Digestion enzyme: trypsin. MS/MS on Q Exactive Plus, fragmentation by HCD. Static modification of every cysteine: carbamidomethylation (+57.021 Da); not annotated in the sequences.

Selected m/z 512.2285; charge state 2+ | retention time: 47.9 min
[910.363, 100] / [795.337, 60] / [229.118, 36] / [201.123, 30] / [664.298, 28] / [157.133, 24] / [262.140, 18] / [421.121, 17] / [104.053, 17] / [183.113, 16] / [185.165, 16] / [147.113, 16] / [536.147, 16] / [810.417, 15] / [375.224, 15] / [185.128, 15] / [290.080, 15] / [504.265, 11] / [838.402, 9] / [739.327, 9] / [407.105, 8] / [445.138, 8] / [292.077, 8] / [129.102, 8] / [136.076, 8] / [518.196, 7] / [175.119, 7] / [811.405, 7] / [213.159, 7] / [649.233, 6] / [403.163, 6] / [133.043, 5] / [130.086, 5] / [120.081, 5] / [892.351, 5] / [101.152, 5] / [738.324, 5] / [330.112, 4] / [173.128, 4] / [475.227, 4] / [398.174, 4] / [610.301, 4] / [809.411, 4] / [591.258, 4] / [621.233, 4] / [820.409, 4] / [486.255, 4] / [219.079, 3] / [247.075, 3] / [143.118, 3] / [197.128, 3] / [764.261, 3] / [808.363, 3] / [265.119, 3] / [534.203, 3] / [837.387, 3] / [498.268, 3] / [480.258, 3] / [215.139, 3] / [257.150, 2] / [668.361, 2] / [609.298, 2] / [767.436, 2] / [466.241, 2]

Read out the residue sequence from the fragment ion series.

The precursor has m/z 512.2285 and charge 2+, which gives a neutral mass of 1022.442 Da.

y series (read from the C-terminus; start 19.018, water plus a proton):
y1 147.113: +128.095 = K
y2 262.140: +115.027 = D
y3 375.224: +113.084 = L/I
y4 504.265: +129.041 = E
y5 664.298: +160.033 = C(+57.02)
y6 795.337: +131.039 = M
y7 910.363: +115.026 = D
MH+ exceeds the last y ion by 113.09, corresponding to L/I

Start at 1.007 (a proton) and follow the b series from the N-terminus:
b2 229.118: +228.111 = a gap that may be D + L/I, or E + V, or M + P (this step gives no order)
b(n) 649.233: +420.115 = residues not identified by this step
Whole peptide (MH+, less water) minus the last b ion: 356.21 = residues not identified by this step

Peptide match IDMCEIDK; calc. mass 1022.441 Da. Note that the steps do not separate L from I.

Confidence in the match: confident, 99%
Fragment matches: y7 910.363; y6 795.337; b2 229.118; a2 201.123; y5 664.298; y2 262.140; int(MCE) 421.121; immonium M 104.053; y1 147.113; int(DMCE) 536.147; y3 375.224; int(CE) 290.080; y4 504.265; int(DMC) 407.105; int(MC) 292.077; y1-18 129.102; b5 649.233; int(CEI) 403.163; immonium C(cam) 133.043; y1-17 130.086; y7-18 892.351; y6^2 398.174; a5 621.233; y4-18 486.255; int(DM-28) 219.079; int(DM) 247.075; int(MCEI) 534.203